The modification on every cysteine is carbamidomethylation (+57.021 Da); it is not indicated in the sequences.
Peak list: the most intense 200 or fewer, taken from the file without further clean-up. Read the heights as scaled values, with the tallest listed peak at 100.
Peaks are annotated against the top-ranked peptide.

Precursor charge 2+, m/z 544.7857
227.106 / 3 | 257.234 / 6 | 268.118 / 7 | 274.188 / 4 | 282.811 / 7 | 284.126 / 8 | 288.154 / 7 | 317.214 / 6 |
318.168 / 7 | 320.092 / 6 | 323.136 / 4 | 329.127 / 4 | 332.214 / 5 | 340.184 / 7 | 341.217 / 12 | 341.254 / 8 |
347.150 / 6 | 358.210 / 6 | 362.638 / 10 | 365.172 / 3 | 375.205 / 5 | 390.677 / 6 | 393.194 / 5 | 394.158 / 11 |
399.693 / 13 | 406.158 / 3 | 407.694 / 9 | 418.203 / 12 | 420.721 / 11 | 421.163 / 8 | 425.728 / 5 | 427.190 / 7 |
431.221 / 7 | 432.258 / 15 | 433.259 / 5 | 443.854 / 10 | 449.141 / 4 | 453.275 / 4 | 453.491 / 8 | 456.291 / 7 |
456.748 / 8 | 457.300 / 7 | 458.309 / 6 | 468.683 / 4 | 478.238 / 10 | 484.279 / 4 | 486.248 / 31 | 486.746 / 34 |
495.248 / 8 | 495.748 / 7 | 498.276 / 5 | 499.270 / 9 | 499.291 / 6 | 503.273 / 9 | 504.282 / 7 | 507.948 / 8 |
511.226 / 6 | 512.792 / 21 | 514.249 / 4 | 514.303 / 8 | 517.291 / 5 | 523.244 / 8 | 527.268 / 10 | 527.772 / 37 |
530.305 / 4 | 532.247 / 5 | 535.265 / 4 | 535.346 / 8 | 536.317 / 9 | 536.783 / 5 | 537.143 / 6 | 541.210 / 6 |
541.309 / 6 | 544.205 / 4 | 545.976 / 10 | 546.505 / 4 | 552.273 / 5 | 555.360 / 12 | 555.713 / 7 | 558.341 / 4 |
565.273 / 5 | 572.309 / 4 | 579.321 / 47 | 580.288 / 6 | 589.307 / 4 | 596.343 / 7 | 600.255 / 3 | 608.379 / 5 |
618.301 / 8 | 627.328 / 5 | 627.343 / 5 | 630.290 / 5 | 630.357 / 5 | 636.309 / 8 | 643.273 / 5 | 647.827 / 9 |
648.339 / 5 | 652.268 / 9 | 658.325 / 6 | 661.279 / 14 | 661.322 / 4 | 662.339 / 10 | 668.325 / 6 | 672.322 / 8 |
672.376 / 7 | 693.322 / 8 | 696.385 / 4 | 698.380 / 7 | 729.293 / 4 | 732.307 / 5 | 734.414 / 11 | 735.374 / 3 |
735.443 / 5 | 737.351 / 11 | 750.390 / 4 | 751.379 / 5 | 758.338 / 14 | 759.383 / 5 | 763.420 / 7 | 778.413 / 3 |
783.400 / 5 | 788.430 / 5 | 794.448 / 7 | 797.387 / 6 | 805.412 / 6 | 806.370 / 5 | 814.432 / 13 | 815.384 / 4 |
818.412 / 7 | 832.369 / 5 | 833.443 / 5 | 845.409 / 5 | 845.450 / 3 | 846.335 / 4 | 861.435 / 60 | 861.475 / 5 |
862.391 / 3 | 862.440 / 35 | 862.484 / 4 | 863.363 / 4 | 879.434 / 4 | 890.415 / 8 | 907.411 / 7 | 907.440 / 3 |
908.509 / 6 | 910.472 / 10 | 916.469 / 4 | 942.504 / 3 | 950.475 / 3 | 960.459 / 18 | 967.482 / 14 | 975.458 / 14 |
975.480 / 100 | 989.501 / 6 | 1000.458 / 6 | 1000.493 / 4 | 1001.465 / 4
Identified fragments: 317.214 y3 +VAK; 636.309 y6 +M[+15.9949]GD; 975.480 y9 +PEL; 340.184 b3 +IPE; 453.275 b4 +L; 618.301 y6-H2O; 814.432 y8-CH4SO
Assignment: IPELM[+15.9949]GDVAK
ID confidence: 0.85
Elemental formula: C47H81N11O16S | Calculated monoisotopic mass: 1087.5583 Da | Mass error: -1.4 ppm | Explained intensity: 11% | Backbone bonds with an ion: 4 of 9 | Protein match: Sec-independent protein translocase protein TatA (tatA, Q57DM5) | Location: 25-34 | Organism: Brucella abortus | Neutral mass: 1087.557 Da

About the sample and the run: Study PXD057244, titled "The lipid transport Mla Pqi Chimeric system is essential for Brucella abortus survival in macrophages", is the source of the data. The origin of the sample is Brucella abortus. The sample: material: cell lysate; extract: Strep-tag affinity pull-down of MpcA (MagStrep XT beads). Digestion: trypsin. Tandem mass spectra were obtained on timsTOF Pro.